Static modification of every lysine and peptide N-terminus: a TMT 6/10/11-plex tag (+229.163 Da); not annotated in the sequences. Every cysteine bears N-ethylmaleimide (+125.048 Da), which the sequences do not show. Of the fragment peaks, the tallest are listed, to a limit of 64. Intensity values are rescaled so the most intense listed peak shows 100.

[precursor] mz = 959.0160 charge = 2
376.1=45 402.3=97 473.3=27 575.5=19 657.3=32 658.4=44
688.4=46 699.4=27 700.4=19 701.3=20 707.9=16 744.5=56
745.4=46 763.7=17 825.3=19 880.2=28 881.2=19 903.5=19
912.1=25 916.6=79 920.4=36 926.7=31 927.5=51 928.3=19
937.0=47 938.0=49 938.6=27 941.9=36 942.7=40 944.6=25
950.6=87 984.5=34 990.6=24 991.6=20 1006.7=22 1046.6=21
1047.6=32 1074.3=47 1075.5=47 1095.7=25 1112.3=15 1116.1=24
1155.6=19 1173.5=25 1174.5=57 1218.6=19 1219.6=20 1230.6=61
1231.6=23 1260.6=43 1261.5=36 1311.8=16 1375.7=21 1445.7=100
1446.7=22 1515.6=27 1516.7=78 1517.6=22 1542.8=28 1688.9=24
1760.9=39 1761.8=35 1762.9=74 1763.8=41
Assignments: y1 at 376.1, y4 at 657.3, y5 at 744.5, y7 at 990.6, y8 at 1218.6, y11 at 1515.6, b2 at 402.3, b3 at 473.3, b5 at 699.4, b6 at 927.5, b7 at 1074.3, b8 at 1173.5, b9 at 1260.6, b8-H2O at 1155.6, a7 at 1046.6, b6+i at 928.3, b9+i at 1261.5
Candidate peptides:
- GDAPECFVSPLAK, probability 99%
Molecular formula: C81[13C]8H139N17[15N]2O25S
Matched intensity: 27%
Bonds covered: 8 of 12
Protein match: Monofunctional C1-tetrahydrofolate synthase, mitochondrial (Mthfd1l, Q3V3R1)
Position in protein: 192-204
Order taken from the database: G1-D2, P4-E5, P10-A12

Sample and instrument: The specimen is from Mus musculus. Proteolytic enzyme: trypsin. Run on LTQ Orbitrap Velos, fragmented with CID. Fragment masses are of low resolution, good to about 0.5 m/z.